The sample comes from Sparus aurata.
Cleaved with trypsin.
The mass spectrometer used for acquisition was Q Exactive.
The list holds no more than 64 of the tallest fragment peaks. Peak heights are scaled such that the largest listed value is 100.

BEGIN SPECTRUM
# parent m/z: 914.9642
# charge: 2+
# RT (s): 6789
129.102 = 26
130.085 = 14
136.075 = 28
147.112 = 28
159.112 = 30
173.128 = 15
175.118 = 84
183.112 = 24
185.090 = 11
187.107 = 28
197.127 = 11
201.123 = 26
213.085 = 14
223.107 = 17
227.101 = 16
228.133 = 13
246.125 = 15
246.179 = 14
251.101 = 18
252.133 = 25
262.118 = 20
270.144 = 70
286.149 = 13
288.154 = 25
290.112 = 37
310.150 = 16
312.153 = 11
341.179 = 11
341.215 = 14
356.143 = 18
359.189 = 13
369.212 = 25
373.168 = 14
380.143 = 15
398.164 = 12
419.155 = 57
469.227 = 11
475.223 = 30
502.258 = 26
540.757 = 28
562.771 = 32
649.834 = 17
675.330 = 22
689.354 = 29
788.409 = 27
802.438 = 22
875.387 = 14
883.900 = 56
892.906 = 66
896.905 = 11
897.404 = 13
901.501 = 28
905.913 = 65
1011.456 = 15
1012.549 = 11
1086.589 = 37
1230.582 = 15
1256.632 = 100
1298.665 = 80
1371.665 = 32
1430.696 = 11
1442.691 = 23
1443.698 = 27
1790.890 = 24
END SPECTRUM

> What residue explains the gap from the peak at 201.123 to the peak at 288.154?
Subtraction gives 87.031, which matches the residue mass of serine (S) (87.032).

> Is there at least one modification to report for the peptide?
No.

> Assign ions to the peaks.
y11 = 1256.632; b3-H2O = 270.144; y12 = 1371.665; y8 = 901.501; y1 = 147.112; y13 isotope = 1443.698; y7 = 788.409; y1-H2O = 129.102; b2 = 201.123; b3 = 288.154; b4-H2O = 369.212; b2-H2O = 183.112; y13 = 1442.691; y6 = 675.330; internal PEE = 356.143; a2 = 173.128; y2 = 246.179; y1-NH3 = 130.085; internal SVAD = 373.168; internal ILN = 341.215; internal TSVA = 359.189; internal PEEI = 469.227

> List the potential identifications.
  VTSVADPEEILNEADVK 0.99

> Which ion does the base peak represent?
The ion at m/z 1256.632 is y11, corresponding to the last 11 residues (PEEILNEADVK), charge 1+.

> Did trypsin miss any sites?
No, none.